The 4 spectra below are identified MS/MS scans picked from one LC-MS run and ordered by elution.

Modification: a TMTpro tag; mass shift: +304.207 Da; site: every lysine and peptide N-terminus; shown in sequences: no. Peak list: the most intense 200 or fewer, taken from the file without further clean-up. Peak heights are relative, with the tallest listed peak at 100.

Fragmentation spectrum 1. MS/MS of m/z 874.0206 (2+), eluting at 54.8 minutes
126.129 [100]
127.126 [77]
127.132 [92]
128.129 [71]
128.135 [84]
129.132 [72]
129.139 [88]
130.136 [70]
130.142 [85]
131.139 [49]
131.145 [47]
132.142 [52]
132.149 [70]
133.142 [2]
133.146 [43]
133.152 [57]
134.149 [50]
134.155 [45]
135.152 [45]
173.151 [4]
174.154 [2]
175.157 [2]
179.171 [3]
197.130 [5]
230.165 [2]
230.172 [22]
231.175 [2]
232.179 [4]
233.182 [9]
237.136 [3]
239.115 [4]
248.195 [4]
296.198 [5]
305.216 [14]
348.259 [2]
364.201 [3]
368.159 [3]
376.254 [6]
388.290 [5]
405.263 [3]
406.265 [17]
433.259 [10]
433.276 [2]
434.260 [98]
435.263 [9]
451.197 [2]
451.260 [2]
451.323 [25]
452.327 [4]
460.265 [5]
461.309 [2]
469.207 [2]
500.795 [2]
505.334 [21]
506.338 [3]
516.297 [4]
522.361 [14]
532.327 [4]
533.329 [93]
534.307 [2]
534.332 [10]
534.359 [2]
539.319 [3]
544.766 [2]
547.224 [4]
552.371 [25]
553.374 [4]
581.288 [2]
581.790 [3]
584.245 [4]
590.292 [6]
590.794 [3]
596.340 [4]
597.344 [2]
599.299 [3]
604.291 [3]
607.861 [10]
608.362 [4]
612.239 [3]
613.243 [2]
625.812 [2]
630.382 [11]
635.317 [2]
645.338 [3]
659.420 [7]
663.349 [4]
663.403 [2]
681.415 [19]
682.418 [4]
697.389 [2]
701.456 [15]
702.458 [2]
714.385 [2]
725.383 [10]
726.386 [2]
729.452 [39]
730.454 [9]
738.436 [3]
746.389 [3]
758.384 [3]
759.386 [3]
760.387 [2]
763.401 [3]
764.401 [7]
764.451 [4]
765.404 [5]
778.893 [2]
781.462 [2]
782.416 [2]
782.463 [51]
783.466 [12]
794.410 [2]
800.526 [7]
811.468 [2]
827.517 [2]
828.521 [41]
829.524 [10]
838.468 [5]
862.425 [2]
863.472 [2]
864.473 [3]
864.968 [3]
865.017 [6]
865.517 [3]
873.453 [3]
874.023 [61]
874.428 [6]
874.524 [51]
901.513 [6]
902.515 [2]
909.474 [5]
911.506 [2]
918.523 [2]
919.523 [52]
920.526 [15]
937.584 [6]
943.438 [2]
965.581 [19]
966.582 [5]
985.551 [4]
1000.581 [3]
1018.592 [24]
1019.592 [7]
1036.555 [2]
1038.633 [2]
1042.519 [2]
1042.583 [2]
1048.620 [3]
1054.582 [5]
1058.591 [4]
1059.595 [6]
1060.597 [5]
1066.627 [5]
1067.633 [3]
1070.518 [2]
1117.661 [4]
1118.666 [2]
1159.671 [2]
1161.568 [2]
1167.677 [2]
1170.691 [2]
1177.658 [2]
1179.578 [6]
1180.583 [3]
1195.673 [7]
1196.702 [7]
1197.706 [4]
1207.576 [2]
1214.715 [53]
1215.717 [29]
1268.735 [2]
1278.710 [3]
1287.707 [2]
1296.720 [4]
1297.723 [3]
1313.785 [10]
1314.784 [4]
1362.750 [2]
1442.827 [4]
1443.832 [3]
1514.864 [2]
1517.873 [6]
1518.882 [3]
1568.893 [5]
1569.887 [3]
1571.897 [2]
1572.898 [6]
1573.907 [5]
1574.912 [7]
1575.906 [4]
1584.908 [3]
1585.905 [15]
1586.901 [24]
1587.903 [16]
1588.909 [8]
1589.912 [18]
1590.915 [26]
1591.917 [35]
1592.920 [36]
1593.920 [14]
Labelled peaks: 451.323 -> y1 +K; 552.371 -> y2 +T; 681.415 -> y3 +E; 782.463 -> y4 +T; 919.523 -> y5 +H; 460.265 -> y5 2+; 1018.592 -> y6 +V; 1117.661 -> y7 +V; 1214.715 -> y8 +P; 607.861 -> y8 2+; 1313.785 -> y9 +V; 434.260 -> b1 +E; 533.329 -> b2 +V; 630.382 -> b3 +P; 729.452 -> b4 +V; 828.521 -> b5 +V; 965.581 -> b6 +H; 1066.627 -> b7 +T; 1195.673 -> b8 +E; 1296.720 -> b9 +T; 534.359 -> y2-H2O; 663.403 -> y3-H2O; 764.451 -> y4-H2O; 901.513 -> y5-H2O; 451.260 -> y5-H2O 2+; 1000.581 -> y6-H2O; 500.795 -> y6-H2O 2+; 1196.702 -> y8-H2O; 1048.620 -> b7-H2O; 1177.658 -> b8-H2O; 1278.710 -> b9-H2O; 406.265 -> a1; 505.334 -> a2; 701.456 -> a4; 800.526 -> a5; 937.584 -> a6; 1038.633 -> a7; 1167.677 -> a8; 865.017 -> p-H2O 2+; 874.023 -> p 2+; 197.130 -> VP internal; 237.136 -> VH internal; 239.115 -> HT internal; 296.198 -> VPV internal; 368.159 -> HTE internal; 433.259 -> PVVH internal; 469.207 -> HTET internal; 534.307 -> PVVHT internal; 663.349 -> PVVHTE internal; 305.216 -> tag ion; 126.129 -> reporter; 127.126 -> reporter; 127.132 -> reporter; 128.129 -> reporter; 128.135 -> reporter; 129.132 -> reporter; 129.139 -> reporter; 130.136 -> reporter; 130.142 -> reporter; 131.139 -> reporter; 131.145 -> reporter; 132.142 -> reporter; 132.149 -> reporter; 133.142 -> reporter; 133.146 -> reporter; 133.152 -> reporter; 134.149 -> reporter; 134.155 -> reporter; 135.152 -> reporter; 435.263 -> b1 13C; 452.327 -> y1 13C; 506.338 -> a2 13C; 534.332 -> b2 13C; 553.374 -> y2 13C; 608.362 -> y8 2+ 13C; 682.418 -> y3 13C; 702.458 -> a4 13C; 730.454 -> b4 13C; 783.466 -> y4 13C; 829.524 -> b5 13C; 865.517 -> p-H2O 2+ 13C; 874.524 -> p 2+ 13C; 902.515 -> y5-H2O 13C; 920.526 -> y5 13C; 966.582 -> b6 13C; 1019.592 -> y6 13C; 1067.633 -> b7 13C; 1118.666 -> y7 13C; 1197.706 -> y8-H2O 13C; 1215.717 -> y8 13C; 1297.723 -> b9 13C; 1314.784 -> y9 13C
Rank 1: EVPVVHTETK [99%]
Error: +5.4 ppm
Backbone bonds with an ion: 9 of 9
Species: Mus musculus
Measured neutral mass: 1746.027 Da

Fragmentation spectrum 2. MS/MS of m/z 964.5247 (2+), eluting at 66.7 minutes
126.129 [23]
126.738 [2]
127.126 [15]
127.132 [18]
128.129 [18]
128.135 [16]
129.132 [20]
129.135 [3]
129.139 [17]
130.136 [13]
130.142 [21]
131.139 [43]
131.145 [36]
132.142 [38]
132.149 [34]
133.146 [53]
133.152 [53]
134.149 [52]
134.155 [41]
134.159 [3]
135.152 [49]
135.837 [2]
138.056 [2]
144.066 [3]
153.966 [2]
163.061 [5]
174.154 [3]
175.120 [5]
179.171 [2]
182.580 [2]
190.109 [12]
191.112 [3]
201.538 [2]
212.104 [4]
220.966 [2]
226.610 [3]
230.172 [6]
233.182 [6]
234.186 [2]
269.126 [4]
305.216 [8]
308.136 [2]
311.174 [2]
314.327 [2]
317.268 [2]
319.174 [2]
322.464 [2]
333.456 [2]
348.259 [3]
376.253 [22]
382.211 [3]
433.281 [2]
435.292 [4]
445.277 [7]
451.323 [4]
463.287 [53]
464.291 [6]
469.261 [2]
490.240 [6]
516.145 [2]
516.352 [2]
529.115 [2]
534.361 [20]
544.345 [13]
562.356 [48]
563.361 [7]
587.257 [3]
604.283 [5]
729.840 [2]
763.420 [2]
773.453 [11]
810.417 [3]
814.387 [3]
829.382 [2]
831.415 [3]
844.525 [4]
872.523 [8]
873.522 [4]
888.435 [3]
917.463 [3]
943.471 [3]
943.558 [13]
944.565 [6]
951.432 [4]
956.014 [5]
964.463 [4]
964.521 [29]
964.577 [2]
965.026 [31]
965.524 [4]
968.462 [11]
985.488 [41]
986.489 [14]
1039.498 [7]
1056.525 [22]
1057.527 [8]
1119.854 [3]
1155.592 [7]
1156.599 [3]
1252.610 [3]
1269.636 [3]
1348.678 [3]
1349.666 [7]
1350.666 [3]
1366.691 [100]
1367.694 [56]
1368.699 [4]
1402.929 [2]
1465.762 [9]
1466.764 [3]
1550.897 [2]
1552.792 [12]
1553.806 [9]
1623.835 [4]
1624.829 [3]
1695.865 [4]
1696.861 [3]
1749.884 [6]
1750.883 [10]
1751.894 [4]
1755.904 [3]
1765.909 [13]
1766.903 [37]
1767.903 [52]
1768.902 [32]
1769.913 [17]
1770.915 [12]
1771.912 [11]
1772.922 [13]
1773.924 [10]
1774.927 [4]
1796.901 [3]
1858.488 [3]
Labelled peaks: 175.120 -> y1 +R; 319.174 -> y3 +GS; 490.240 -> y6 +GGG; 604.283 -> y7 +N; 831.415 -> y9 +NI; 888.435 -> y10 +G; 985.488 -> y11 +P; 1056.525 -> y12 +A; 1155.592 -> y13 +V; 1269.636 -> y14 +N; 1366.691 -> y15 +P; 1465.762 -> y16 +V; 1552.792 -> y17 +S; 376.253 -> b1 +A; 463.287 -> b2 +S; 562.356 -> b3 +V; 773.453 -> b5 +PN; 872.523 -> b6 +V; 943.558 -> b7 +A; 587.257 -> y7-NH3; 814.387 -> y9-NH3; 968.462 -> y11-NH3; 1039.498 -> y12-NH3; 1252.610 -> y14-NH3; 1348.678 -> y15-H2O; 1349.666 -> y15-NH3; 445.277 -> b2-H2O; 544.345 -> b3-H2O; 348.259 -> a1; 435.292 -> a2; 534.361 -> a3; 844.525 -> a6; 956.014 -> p-NH3 2+; 964.521 -> p 2+; 212.104 -> PN internal; 269.126 -> PGN internal; 311.174 -> VPN internal; 382.211 -> PNVA internal; 305.216 -> tag ion; 126.129 -> reporter; 127.126 -> reporter; 127.132 -> reporter; 128.129 -> reporter; 128.135 -> reporter; 129.132 -> reporter; 129.135 -> reporter; 129.139 -> reporter; 130.136 -> reporter; 130.142 -> reporter; 131.139 -> reporter; 131.145 -> reporter; 132.142 -> reporter; 132.149 -> reporter; 133.146 -> reporter; 133.152 -> reporter; 134.149 -> reporter; 134.155 -> reporter; 134.159 -> reporter; 135.152 -> reporter; 464.291 -> b2 13C; 563.361 -> b3 13C; 873.522 -> b6 13C; 944.565 -> b7 13C; 965.026 -> p 2+ 13C; 965.524 -> p 2+ 13C2; 986.489 -> y11 13C; 1057.527 -> y12 13C; 1156.599 -> y13 13C; 1350.666 -> y15-NH3 13C; 1367.694 -> y15 13C; 1368.699 -> y15 13C2; 1466.764 -> y16 13C; 1553.806 -> y17 13C
Rank 1: ASVPNVAPGNINGGGGSR [99%]
Error: +7.9 ppm
Backbone bonds with an ion: 13 of 17
Species: Mus musculus
Measured neutral mass: 1927.035 Da

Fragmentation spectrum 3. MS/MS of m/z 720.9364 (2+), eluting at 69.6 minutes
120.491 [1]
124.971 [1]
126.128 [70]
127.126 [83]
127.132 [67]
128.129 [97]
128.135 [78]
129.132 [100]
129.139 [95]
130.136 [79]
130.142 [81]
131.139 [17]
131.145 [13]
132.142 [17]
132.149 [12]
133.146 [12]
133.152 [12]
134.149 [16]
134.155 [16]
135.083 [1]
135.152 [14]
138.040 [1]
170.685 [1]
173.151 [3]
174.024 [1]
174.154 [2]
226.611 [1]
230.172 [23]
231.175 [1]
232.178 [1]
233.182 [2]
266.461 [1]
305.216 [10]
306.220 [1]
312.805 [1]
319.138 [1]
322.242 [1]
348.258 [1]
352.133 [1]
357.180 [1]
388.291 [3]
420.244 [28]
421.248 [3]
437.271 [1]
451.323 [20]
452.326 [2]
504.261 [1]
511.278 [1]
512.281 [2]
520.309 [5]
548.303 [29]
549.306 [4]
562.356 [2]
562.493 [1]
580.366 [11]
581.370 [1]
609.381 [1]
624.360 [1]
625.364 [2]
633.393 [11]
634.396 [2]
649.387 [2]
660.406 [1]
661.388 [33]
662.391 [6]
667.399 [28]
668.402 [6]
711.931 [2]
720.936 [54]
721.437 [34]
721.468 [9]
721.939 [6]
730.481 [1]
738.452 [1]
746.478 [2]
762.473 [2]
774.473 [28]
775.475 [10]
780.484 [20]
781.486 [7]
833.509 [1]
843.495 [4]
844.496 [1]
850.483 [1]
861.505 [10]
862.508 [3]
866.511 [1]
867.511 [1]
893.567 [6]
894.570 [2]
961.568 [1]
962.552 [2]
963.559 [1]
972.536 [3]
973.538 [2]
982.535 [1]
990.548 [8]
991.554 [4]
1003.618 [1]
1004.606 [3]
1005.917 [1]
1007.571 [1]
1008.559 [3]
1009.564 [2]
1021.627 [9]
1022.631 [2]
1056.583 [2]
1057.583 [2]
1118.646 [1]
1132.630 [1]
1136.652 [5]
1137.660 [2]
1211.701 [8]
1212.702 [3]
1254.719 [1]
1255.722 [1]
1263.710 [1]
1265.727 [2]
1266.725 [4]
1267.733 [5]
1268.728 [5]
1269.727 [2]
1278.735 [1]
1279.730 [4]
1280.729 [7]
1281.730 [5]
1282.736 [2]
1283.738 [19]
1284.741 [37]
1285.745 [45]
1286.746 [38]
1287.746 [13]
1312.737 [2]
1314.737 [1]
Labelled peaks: 451.323 -> y1 +K; 580.366 -> y2 +E; 667.399 -> y3 +S; 780.484 -> y4 +L; 893.567 -> y5 +I; 1021.627 -> y6 +Q; 420.244 -> b1 +D; 548.303 -> b2 +Q; 661.388 -> b3 +I; 774.473 -> b4 +L; 861.505 -> b5 +S; 990.548 -> b6 +E; 562.356 -> y2-H2O; 649.387 -> y3-H2O; 762.473 -> y4-H2O; 1003.618 -> y6-H2O; 1004.606 -> y6-NH3; 843.495 -> b5-H2O; 972.536 -> b6-H2O; 520.309 -> a2; 633.393 -> a3; 746.478 -> a4; 833.509 -> a5; 962.552 -> a6; 711.931 -> p-H2O 2+; 720.936 -> p 2+; 305.216 -> tag ion; 126.128 -> reporter; 127.126 -> reporter; 127.132 -> reporter; 128.129 -> reporter; 128.135 -> reporter; 129.132 -> reporter; 129.139 -> reporter; 130.136 -> reporter; 130.142 -> reporter; 131.139 -> reporter; 131.145 -> reporter; 132.142 -> reporter; 132.149 -> reporter; 133.146 -> reporter; 133.152 -> reporter; 134.149 -> reporter; 134.155 -> reporter; 135.152 -> reporter; 306.220 -> tag ion 13C; 421.248 -> b1 13C; 452.326 -> y1 13C; 549.306 -> b2 13C; 581.370 -> y2 13C; 634.396 -> a3 13C; 662.391 -> b3 13C; 668.402 -> y3 13C; 721.437 -> p 2+ 13C; 721.939 -> p 2+ 13C2; 775.475 -> b4 13C; 781.486 -> y4 13C; 844.496 -> b5-H2O 13C; 862.508 -> b5 13C; 894.570 -> y5 13C; 963.559 -> a6 13C; 973.538 -> b6-H2O 13C; 991.554 -> b6 13C; 1022.631 -> y6 13C
Rank 1: DQILSEK [99%]
Error: +7.0 ppm
Backbone bonds with an ion: 6 of 6
Species: Mus musculus
Measured neutral mass: 1439.858 Da

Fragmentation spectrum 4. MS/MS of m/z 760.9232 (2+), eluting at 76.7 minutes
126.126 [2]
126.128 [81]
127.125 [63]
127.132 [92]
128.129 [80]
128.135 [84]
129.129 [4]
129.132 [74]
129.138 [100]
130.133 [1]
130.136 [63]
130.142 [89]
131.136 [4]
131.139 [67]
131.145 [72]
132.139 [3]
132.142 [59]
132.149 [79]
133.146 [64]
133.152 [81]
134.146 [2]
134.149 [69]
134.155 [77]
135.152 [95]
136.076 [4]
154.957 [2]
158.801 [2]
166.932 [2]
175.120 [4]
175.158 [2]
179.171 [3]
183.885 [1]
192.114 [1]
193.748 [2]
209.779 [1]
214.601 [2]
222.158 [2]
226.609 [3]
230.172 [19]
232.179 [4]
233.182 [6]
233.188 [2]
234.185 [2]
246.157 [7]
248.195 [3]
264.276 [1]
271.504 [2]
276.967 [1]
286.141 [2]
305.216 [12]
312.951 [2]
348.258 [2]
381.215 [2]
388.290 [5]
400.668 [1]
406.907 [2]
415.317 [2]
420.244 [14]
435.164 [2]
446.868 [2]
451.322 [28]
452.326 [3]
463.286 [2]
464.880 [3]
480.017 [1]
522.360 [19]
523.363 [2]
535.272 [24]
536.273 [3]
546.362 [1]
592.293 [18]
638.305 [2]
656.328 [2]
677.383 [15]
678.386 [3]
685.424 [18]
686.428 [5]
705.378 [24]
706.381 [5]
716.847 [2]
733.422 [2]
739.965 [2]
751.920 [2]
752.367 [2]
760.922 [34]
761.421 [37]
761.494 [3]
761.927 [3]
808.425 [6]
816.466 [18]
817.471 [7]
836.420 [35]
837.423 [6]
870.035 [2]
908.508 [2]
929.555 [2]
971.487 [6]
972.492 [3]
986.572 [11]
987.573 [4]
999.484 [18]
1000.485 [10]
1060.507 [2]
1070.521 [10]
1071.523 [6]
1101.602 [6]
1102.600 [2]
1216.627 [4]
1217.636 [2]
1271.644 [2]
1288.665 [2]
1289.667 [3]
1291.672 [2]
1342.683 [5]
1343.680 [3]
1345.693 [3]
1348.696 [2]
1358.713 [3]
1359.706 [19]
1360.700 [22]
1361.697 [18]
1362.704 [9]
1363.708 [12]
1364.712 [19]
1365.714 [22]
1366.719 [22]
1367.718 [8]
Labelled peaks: 451.322 -> y1 +K; 522.360 -> y2 +A; 685.424 -> y3 +Y; 816.466 -> y4 +M; 929.555 -> y5 +I; 986.572 -> y6 +G; 1101.602 -> y7 +D; 420.244 -> b1 +D; 535.272 -> b2 +D; 592.293 -> b3 +G; 705.378 -> b4 +I; 836.420 -> b5 +M; 999.484 -> b6 +Y; 1070.521 -> b7 +A; 677.383 -> a4; 808.425 -> a5; 971.487 -> a6; 751.920 -> p-H2O 2+; 760.922 -> p 2+; 286.141 -> DGI internal; 136.076 -> immonium Y; 305.216 -> tag ion; 126.126 -> reporter; 126.128 -> reporter; 127.125 -> reporter; 127.132 -> reporter; 128.129 -> reporter; 128.135 -> reporter; 129.129 -> reporter; 129.132 -> reporter; 129.138 -> reporter; 130.133 -> reporter; 130.136 -> reporter; 130.142 -> reporter; 131.136 -> reporter; 131.139 -> reporter; 131.145 -> reporter; 132.139 -> reporter; 132.142 -> reporter; 132.149 -> reporter; 133.146 -> reporter; 133.152 -> reporter; 134.146 -> reporter; 134.149 -> reporter; 134.155 -> reporter; 135.152 -> reporter; 452.326 -> y1 13C; 523.363 -> y2 13C; 536.273 -> b2 13C; 678.386 -> a4 13C; 686.428 -> y3 13C; 706.381 -> b4 13C; 761.421 -> p 2+ 13C; 761.927 -> p 2+ 13C2; 817.471 -> y4 13C; 837.423 -> b5 13C; 972.492 -> a6 13C; 987.573 -> y6 13C; 1000.485 -> b6 13C; 1071.523 -> b7 13C; 1102.600 -> y7 13C
Rank 1: DDGIMYAK [99%]
Error: +7.7 ppm
Backbone bonds with an ion: 7 of 7
Species: Mus musculus
Measured neutral mass: 1519.832 Da

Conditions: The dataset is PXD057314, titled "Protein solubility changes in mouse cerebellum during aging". Species: Mus musculus. Conditions of this sample: run type: fraction series; material: cerebellum; fraction: 64. The protease used was trypsin. Note that the data were acquired on Orbitrap Exploris 480 with HCD fragmentation.